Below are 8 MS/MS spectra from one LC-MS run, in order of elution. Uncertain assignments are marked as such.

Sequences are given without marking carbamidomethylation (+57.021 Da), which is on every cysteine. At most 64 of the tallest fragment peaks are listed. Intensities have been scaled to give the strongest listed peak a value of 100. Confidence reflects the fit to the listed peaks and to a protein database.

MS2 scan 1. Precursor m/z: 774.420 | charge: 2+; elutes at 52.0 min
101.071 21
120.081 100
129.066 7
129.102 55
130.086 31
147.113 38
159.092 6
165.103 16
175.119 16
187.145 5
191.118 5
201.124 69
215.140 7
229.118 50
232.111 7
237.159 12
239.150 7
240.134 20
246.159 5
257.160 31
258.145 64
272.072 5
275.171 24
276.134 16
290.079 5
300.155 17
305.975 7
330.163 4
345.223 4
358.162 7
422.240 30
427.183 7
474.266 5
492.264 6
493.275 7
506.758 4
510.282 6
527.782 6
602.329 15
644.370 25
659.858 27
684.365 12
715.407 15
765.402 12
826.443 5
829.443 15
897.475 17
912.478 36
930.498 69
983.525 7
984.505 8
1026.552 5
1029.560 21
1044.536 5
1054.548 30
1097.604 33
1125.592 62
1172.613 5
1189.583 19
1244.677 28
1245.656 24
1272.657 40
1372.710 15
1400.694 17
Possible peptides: {"LDALDRLDAAAFQK with an M+1 precursor": 0.99}
Modified residues: none
Bond coverage: 10 of 13
Observed mass: 1546.825 Da (M+1 peak)
Residues the ladder does not order: L1-D2, L4-D5, L7-D8
Identified fragments: 120.08 = imm F; 201.12 = a2+; 258.15 = y2-NH3+; 1125.59 = b11+; 129.10 = y1-H2O+; 229.12 = b2+; 1272.66 = b12+; 147.11 = y1+; 912.48 = b8+; 257.16 = y2-H2O+; 130.09 = y1-NH3+; 422.24 = y3+; 1054.55 = b10+; 659.86 = y12++; 275.17 = y2+; 101.07 = imm Q; 1400.69 = b13+; 300.16 = b3+; 276.13 = internal-FQ; 765.40 = parent-NH3++; 684.37 = b6+; 493.28 = y4+; 983.53 = b9+; 510.28 = y9++; 492.26 = b9++; 527.78 = b10++; 1026.55 = a10+

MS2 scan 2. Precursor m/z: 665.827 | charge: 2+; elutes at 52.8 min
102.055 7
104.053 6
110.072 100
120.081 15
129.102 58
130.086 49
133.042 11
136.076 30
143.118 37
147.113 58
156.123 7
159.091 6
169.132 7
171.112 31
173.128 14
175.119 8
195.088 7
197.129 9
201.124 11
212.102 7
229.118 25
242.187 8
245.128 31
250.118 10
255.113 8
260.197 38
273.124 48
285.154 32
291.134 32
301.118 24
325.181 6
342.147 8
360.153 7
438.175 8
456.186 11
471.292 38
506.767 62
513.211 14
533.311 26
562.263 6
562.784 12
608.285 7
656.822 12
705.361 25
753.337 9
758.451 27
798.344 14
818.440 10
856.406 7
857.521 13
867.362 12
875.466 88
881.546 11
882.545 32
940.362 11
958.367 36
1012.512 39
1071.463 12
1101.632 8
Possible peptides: {"[Acetyl]-EFHGLGDCIIK": 0.60}
Observed mass: 1329.639 Da
Identified fragments: 110.07 = imm H; 875.47 = y8+; 506.77 = y9++; 147.11 = y1+; 129.10 = y1-H2O+; 130.09 = y1-NH3+; 1012.51 = y9+; 260.20 = y2+; 143.12 = internal-GL-CO; 958.37 = b8+; 291.13 = a2+; 171.11 = internal-GL; 533.31 = y4+; 705.36 = y6+; 301.12 = b2-H2O+; 120.08 = imm F; 798.34 = b7+; 513.21 = b4+; 656.82 = parent-H2O++; 1071.46 = b9+; 456.19 = b3+; 940.36 = b8-H2O+; 133.04 = imm C(cam); 818.44 = y7+; 438.18 = b3-H2O+; 242.19 = y2-H2O+; 102.06 = imm E; 608.29 = b5-H2O+; 195.09 = internal-HG

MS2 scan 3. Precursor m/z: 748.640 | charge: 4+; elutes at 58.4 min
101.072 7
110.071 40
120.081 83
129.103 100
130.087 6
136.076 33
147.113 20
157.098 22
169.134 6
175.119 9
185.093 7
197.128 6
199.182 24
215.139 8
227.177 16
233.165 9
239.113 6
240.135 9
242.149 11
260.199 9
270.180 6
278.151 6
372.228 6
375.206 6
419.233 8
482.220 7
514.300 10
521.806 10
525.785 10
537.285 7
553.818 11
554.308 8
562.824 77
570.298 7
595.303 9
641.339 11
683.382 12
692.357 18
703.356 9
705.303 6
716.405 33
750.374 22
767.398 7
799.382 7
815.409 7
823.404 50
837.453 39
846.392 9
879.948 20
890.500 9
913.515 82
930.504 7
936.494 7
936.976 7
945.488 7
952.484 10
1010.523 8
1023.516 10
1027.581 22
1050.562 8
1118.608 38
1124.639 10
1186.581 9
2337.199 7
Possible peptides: {"GVLTTEKQNFLLFDMTTHPLTNNNIK with an M+2 precursor": 0.40, "GVLTTEKQN[Deamidated]FLLFDMTTHPLTNNNIK with an M+1 precursor": 0.40, "GVLTTEKQ[Deamidated]NFLLFDMTTHPLTNNNIK with an M+1 precursor": 0.10}
Observed mass: 2990.531 Da (M+2 peak)
Identified fragments, assuming the first: 129.10 = a2+; 120.08 = imm F; 913.52 = y8+; 823.40 = y14++; 110.07 = imm H; 199.18 = internal-LL-CO; 157.10 = b2+; 147.11 = y1+; 879.95 = y15++; 692.36 = y12++; 227.18 = internal-LL; 525.79 = y9++; 260.20 = y2+; 215.14 = internal-LT; 1050.56 = y9+; 936.49 = y16++; 101.07 = imm Q; 375.21 = internal-NFL; 239.11 = internal-TH; 197.13 = internal-LT-H2O; 130.09 = y1-NH3+; 270.18 = b3+

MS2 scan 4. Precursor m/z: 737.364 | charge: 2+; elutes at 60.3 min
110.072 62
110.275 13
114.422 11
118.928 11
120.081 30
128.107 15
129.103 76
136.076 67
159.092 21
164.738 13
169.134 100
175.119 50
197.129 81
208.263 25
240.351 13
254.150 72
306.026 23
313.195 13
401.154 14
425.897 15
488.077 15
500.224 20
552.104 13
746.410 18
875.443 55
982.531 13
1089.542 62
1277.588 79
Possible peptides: {"[Delta:H(2)C(2)]-VAGMDVELTVEER": 0.85}
Modified residues: an acetaldehyde adduct on the N-terminus
Bond coverage: 7 of 12
Observed mass: 1472.713 Da
Residues the ladder does not order: V1-A2, L8-E12
Identified fragments: 169.13 = a2+; 197.13 = b2+; 1277.59 = y11+; 254.15 = b3+; 1089.54 = y9+; 875.44 = y7+; 175.12 = y1+; 500.22 = b5+; 746.41 = y6+

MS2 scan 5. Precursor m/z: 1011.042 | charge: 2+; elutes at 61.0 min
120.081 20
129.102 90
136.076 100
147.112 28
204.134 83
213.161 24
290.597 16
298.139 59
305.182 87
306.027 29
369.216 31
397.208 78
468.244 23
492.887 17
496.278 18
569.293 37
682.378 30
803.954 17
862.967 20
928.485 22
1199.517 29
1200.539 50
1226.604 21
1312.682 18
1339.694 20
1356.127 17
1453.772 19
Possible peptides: {"[Delta:H(2)C(2)]-VGDVVEFRGPSGLLTYTGK": 0.90}
Modified residues: an acetaldehyde adduct on the N-terminus
Bond coverage: 11 of 18
Observed mass: 2020.069 Da
Residues the ladder does not order: V1-D3, E6-R8, G9-G12
Identified fragments: 136.08 = imm Y; 129.10 = y1-H2O+; 305.18 = y3+; 204.13 = y2+; 397.21 = b4+; 298.14 = b3+; 569.29 = y5+; 682.38 = y6+; 147.11 = y1+; 468.24 = y4+; 928.49 = b8+; 1226.60 = b12+; 120.08 = imm F; 1339.69 = b13+; 496.28 = b5+

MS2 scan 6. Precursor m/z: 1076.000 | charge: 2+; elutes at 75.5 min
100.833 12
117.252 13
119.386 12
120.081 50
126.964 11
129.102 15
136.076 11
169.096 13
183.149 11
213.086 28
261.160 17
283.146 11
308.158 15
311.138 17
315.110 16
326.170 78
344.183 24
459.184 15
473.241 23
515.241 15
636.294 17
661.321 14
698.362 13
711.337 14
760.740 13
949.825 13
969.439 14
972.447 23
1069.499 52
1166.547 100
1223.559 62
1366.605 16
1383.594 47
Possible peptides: {"ETLFYICGPPPMTDFFSK with an M+1 precursor": 0.90}
Modified residues: only the fixed ones
Bond coverage: 6 of 17
Observed mass: 2149.985 Da (M+1 peak)
Residues the ladder does not order: E1-L3, F4-I6, P11-K18
Identified fragments: 1166.55 = y10+; 326.17 = b3-H2O+; 1223.56 = y11+; 1069.50 = y9+; 120.08 = imm F; 1383.59 = y12+; 213.09 = b2-H2O+; 344.18 = b3+; 473.24 = b4-H2O+; 972.45 = y8+; 636.29 = b5-H2O+; 311.14 = internal-FY; 261.16 = internal-LF; 315.11 = internal-CGP; 129.10 = y1-H2O+; 136.08 = imm Y

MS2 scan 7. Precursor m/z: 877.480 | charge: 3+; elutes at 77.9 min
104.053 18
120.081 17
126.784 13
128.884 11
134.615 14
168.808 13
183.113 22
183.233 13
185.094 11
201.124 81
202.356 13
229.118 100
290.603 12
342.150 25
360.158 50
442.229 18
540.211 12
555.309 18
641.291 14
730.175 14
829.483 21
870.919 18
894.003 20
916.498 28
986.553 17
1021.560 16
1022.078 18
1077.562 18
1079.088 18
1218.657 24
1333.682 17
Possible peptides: {"EVMLDAALALAAEISSKSPVAVQSTK with an M+1 precursor": 0.90}
Modified residues: none
Bond coverage: 8 of 25
Observed mass: 2629.418 Da (M+1 peak)
Residues the ladder does not order: E1-V2, A6-L8, A9-I14, S15-K17, P19-K26
Identified fragments: 229.12 = b2+; 201.12 = a2+; 360.16 = b3+; 916.50 = y9+; 342.15 = b3-H2O+; 1218.66 = y12+; 829.48 = y8+; 894.00 = y18++; 104.05 = imm M; 1079.09 = y22++; 1021.56 = y21++; 641.29 = b6-H2O+

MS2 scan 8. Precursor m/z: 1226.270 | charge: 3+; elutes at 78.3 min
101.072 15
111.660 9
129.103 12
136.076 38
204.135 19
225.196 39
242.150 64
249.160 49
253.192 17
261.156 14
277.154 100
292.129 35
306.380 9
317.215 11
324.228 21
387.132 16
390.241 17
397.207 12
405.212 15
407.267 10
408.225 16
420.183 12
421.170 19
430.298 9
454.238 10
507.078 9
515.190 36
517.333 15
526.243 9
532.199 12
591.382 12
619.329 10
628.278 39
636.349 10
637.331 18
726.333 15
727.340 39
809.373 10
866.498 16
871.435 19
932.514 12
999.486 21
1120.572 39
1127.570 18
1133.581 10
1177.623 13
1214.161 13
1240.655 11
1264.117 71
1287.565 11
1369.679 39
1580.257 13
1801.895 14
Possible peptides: {"YLLQYQEPIPCEQLVTALCDIKQAYTQFGGK with an M+2 precursor": 0.35, "YLLQYQ[Deamidated]EPIPCEQLVTALCDIKQAYTQFGGK with an M+1 precursor": 0.25, "YLLQ[Deamidated]YQEPIPCEQLVTALCDIKQAYTQFGGK with an M+1 precursor": 0.15, "YLLQYQEPIPCEQ[Deamidated]LVTALCDIKQAYTQFGGK with an M+1 precursor": 0.10}
Observed mass: 3675.788 Da (M+2 peak)
Identified fragments, assuming the first: 277.15 = b2+; 1264.12 = y22++; 249.16 = a2+; 628.28 = internal-PCEQL; 727.34 = internal-PCEQLV; 136.08 = imm Y; 515.19 = internal-PCEQ; 999.49 = y9+; 871.44 = y8+; 421.17 = internal-YQE; 204.14 = y2+; 1127.57 = y10+; 637.33 = y6+; 390.24 = b3+; 387.13 = internal-PCE; 408.23 = y4+; 101.07 = imm Q; 405.21 = internal-LQY; 261.16 = y3+; 129.10 = y1-H2O+; 1240.66 = y11+; 619.33 = y6-H2O+

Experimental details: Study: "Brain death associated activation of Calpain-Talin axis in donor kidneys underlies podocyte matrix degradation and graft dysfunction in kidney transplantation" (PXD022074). In terms of species, the sample is from Homo sapiens. The study asks whether proteolytic degradation of podocyte cytoskeletal proteins in kidneys donated after brain death relates to post-transplant graft dysfunction. Pooled donor kidney biopsies from suboptimal and good outcome groups were separated by SDS-PAGE, and gel lanes were cut into slices for protein topography and migration analysis (PROTOMAP). Each pool was run in two aliquot lanes. Experimental condition: run type: fraction series; material: kidney cortex biopsy, pooled; fraction: gel slice 17. Digestion of the proteins employed trypsin. Acquired on Q Exactive HF.